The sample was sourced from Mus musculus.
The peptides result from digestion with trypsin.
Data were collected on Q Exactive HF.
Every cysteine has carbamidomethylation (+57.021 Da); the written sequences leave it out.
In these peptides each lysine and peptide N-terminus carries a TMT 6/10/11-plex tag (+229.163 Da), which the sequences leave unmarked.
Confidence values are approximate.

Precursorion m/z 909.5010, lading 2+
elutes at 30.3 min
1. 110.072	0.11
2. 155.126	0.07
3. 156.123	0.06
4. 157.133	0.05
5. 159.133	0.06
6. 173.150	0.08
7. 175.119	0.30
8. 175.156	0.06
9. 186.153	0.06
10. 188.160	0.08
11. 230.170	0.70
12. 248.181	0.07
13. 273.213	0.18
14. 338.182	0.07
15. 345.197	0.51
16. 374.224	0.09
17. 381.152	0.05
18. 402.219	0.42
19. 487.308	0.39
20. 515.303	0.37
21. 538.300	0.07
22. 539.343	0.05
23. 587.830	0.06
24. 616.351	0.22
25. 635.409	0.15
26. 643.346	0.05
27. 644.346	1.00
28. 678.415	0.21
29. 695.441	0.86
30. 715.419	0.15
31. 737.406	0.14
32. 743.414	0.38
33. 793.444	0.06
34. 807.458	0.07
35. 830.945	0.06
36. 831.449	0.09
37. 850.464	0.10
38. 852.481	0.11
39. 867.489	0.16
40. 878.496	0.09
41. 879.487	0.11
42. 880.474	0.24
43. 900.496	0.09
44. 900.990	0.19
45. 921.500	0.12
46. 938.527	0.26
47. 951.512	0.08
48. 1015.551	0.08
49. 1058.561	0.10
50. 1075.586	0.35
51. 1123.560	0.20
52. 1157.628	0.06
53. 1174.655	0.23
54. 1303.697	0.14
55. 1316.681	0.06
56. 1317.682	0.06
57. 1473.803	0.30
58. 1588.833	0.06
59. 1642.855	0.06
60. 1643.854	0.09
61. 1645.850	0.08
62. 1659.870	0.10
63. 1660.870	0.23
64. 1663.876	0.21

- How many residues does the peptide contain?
  12 residues.

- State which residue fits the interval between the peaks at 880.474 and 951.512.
  The step is 71.038; alanine (A) has residue mass 71.037 and matches it.

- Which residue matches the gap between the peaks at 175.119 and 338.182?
  The difference is 163.063, which corresponds to tyrosine (Y), residue mass 163.063.

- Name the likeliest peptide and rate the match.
  DGIEVHAGDKYR (0.99)

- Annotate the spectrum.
  175.119 y1, 338.182 y2, 695.441 y3, 867.489 y5, 938.527 y6, 1075.586 y7, 538.300 y7++, 1174.655 y8, 587.830 y8++, 1303.697 y9, 1473.803 y11, 737.406 y11++, 345.197 b1, 402.219 b2, 515.303 b3, 644.346 b4, 743.414 b5, 880.474 b6, 951.512 b7, 1123.560 b9, 678.415 y3-NH3, 793.444 y4-NH3, 850.464 y5-NH3, 921.500 y6-NH3, 1058.561 y7-NH3, 1157.628 y8-NH3, 643.346 y9-H2O++, 374.224 a2, 487.308 a3, 616.351 a4, 715.419 a5, 852.481 a6, 900.496 prec-H2O++, 900.990 prec-NH3++, 381.152 internal-HAGD, 110.072 imm. H, 230.170 whole tag

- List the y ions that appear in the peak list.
  y1, y2, y3, y5, y6, y7, y8, y9 and y11.

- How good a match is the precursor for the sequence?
  The theoretical value, m/z 909.4991, yields a relative error of +2.0 ppm.

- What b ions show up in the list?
  b1, b2, b3, b4, b5, b6, b7 and b9.